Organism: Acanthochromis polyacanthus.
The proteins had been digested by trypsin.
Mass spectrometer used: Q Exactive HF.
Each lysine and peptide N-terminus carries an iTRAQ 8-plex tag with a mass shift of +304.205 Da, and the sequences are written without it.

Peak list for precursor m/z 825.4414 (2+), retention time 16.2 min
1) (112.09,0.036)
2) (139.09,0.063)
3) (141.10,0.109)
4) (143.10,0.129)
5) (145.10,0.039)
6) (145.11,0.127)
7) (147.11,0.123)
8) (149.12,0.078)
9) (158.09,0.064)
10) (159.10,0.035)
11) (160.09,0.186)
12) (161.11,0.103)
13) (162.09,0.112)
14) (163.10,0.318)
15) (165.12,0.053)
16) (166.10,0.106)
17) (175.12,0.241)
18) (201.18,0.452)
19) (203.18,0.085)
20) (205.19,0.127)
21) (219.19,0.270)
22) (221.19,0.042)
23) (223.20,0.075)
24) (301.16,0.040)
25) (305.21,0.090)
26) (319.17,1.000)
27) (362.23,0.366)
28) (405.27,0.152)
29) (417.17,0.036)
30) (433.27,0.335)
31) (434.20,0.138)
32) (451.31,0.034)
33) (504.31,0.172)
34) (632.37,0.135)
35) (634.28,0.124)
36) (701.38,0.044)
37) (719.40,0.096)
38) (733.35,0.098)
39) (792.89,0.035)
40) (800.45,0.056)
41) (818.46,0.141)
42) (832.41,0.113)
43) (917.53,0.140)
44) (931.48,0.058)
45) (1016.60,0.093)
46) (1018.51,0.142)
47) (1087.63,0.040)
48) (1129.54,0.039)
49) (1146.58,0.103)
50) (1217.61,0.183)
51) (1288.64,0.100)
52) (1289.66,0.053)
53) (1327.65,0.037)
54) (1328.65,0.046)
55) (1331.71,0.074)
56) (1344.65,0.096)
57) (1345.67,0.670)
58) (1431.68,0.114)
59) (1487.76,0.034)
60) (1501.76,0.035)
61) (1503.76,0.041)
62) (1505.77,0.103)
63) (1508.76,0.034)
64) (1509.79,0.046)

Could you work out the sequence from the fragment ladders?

Precursor m/z 825.4414 at 2+ works out to 1648.868 Da neutral mass.

y series (read from the C-terminus; start 19.018, water plus a proton):
y1 175.12: +156.10 = R
y3 319.17: +144.05 = possibly G + S
y4 434.20: +115.03 = D
y6 634.28: +200.08 = possibly A + E, or C + P
y7 733.35: +99.07 = V
y8 832.41: +99.06 = V
y9 931.48: +99.07 = V
y10 1018.51: +87.03 = S
y11 1146.58: +128.07 = Q
y12 1217.61: +71.03 = A
y13 1288.64: +71.03 = A
Step from the last y ion to MH+: 361.24 = G with the terminal +304.21

For the b series, read from the N-terminus and start from a proton (1.007):
b1 362.23: +361.22 = G with the terminal +304.21
b2 433.27: +71.04 = A
b3 504.31: +71.04 = A
b4 632.37: +128.06 = Q
b5 719.40: +87.03 = S
b6 818.46: +99.06 = V
b7 917.53: +99.07 = V
b8 1016.60: +99.07 = V
b9 1087.63: +71.03 = A
b11 1331.71: +244.08 = possibly D + E, or M(+15.99) + P
Remainder from the last b ion to MH+ minus water: 300.15 = residues left unassigned

Joining the ladders at b 1087.63 and y 434.20: 129.05 = E

Putting the steps together: GAAQSVVVAED[144.05]R. This is not a full sequence.

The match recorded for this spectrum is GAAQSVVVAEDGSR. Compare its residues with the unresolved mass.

144.05 = GS (calculated 144.053)
Peptide mass: 1648.869 Da (calculated).

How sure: near certain, 99%
Explained peaks:
319.17,y3
362.23,b1
433.27,b2
175.12,y1
1217.61,y12
504.31,b3
405.27,a2
1018.51,y10
818.46,b6
917.53,b7
434.20,y4
632.37,b4
634.28,y6
832.41,y8
1146.58,y11
1288.64,y13
733.35,y7
719.40,b5
1016.60,b8
305.21,intact tag
1331.71,b11
158.09,y1-NH3
931.48,y9
800.45,b6-H2O
701.38,b5-H2O
1087.63,b9
301.16,y3-H2O
1129.54,y11-NH3
112.09,imm(R-NH3)
417.17,y4-NH3